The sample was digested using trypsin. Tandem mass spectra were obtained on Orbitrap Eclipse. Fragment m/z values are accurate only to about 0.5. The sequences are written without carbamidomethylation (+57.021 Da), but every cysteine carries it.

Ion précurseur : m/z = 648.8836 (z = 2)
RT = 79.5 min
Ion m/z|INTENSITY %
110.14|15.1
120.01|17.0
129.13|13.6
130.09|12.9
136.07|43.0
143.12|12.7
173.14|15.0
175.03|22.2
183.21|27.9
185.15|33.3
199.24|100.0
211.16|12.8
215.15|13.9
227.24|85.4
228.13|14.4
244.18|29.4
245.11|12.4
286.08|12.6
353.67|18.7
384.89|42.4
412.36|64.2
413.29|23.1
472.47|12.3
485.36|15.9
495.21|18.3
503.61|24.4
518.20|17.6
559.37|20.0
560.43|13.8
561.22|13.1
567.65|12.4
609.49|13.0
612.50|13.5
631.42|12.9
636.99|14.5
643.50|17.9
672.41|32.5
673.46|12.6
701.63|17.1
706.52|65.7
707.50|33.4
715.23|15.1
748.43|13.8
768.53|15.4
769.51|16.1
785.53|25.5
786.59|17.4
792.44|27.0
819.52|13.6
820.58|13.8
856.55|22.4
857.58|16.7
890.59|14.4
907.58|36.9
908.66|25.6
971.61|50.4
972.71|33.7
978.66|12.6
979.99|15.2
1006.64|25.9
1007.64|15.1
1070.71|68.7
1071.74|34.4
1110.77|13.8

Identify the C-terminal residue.
Residue: lysine (K).

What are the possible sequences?
LLVDALLM(+15.99)PAPK
Confidence in the match: near certain
Alternative assignments: none found

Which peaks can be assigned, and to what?
129.13	y1-H2O
199.24	a2
227.24	b2
244.18	y2
412.36	y4
413.29	y4 isotope
559.37	y5
672.41	y6
673.46	y6 isotope
768.53	y7-NH3
785.53	y7
856.55	y8
971.61	y9
972.71	y9 isotope
1070.71	y10
1071.74	y10 isotope

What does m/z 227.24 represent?
Ion b2 is the peak at m/z 227.24: the first 2 residues (LL), charge 1+.